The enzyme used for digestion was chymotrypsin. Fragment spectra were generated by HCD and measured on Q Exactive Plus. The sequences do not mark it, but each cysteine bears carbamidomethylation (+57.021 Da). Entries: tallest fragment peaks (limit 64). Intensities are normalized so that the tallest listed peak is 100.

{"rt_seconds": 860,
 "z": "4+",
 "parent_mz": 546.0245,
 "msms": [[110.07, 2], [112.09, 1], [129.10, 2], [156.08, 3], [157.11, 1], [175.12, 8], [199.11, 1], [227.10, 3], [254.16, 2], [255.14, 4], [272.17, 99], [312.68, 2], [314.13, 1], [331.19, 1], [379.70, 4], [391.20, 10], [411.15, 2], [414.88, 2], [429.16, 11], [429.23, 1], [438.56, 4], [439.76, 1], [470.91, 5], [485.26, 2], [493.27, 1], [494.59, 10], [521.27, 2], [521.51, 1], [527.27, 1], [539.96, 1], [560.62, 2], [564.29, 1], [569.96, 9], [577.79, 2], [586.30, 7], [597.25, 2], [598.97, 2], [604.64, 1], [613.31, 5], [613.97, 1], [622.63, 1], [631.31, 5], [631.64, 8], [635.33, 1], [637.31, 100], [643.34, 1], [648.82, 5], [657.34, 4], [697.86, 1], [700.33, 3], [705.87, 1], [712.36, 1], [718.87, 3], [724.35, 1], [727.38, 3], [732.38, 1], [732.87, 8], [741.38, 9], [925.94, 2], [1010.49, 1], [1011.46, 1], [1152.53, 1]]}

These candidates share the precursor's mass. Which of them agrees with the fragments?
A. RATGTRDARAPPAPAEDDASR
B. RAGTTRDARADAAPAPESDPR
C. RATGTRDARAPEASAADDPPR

Answer: B (RAGTTRDARADAAPAPESDPR). Matched b and y ions per candidate: 3 for A, 18 for B and 5 for C.

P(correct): 99%
Peak identities:
  112.09 Imm-R-NH3
  157.11 y1-H2O
  175.12 y1
  199.11 internal PE-CO
  227.10 internal PE
  254.16 y2-H2O
  255.14 y2-NH3
  272.17 y2
  314.13 internal PES
  379.70 b7 2+
  391.20 b11 3+
  414.88 b12 3+
  429.16 internal PESD
  438.56 b13 3+
  470.91 b14 3+
  493.27 b9 2+
  494.59 b15 3+
  569.96 b17 3+
  577.79 b11-NH3 2+
  586.30 b11 2+
  597.25 internal PAPESD
  598.97 b18 3+
  613.31 b12-NH3 2+
  637.31 b19 3+
  648.82 b13-NH3 2+
  657.34 b13 2+
  700.33 y6
  705.87 b14 2+
  732.38 b15-H2O 2+
  732.87 b15-NH3 2+
  741.38 b15 2+
  1010.49 y10